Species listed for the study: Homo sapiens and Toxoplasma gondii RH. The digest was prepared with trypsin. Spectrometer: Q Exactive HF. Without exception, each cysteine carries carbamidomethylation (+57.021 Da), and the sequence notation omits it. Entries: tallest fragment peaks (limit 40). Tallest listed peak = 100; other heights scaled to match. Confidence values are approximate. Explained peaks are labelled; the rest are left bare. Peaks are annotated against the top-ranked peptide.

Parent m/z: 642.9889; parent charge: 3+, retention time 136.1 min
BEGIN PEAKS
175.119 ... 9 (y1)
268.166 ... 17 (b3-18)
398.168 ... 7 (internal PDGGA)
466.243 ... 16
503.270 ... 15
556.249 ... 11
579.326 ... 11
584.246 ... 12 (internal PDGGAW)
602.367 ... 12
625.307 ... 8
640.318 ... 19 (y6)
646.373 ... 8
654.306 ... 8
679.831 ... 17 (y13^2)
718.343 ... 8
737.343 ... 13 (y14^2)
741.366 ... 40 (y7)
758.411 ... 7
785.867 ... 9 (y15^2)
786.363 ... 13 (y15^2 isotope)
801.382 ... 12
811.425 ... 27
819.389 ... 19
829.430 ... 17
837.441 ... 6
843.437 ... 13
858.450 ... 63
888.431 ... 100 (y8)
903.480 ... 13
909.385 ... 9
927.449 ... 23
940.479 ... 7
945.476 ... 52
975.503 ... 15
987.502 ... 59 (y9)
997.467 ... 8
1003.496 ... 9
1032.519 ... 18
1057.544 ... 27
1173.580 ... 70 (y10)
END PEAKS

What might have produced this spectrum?
ATLAPDGGAWVFTHAGEAR
Match probability: 99%

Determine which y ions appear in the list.
y1, y6, y7, y8, y9, y10, y13, y14 and y15.

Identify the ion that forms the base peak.
m/z 888.431 is labelled y8, which refers to the last 8 residues (FTHAGEAR), charge 1+.